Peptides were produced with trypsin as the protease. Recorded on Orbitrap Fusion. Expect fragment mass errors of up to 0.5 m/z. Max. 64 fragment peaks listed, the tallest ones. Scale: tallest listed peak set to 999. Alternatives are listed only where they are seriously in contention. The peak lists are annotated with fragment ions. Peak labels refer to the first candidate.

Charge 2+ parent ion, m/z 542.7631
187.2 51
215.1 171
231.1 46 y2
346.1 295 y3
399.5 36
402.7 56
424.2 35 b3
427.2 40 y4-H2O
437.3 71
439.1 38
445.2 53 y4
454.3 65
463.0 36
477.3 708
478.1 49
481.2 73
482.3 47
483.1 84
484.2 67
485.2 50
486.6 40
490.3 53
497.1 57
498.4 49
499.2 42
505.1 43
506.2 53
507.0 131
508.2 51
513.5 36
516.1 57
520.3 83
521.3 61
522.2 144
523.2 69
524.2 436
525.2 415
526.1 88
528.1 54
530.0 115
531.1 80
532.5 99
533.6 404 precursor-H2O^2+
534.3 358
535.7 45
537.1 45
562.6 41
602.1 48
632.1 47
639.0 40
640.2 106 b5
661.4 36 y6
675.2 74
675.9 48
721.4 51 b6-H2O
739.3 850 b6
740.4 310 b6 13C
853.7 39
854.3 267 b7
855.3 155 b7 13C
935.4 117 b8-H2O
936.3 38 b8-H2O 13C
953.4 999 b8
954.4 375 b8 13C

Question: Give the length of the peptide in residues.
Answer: The peptide has 9 residues.

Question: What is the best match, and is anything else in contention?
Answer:
1. FEFDTVDVL (confident, 98%)

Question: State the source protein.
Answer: Ribulose bisphosphate carboxylase large chain (rbcL, A0A097A054), residues 467 to 475 (other genes whose proteins hold it: 4).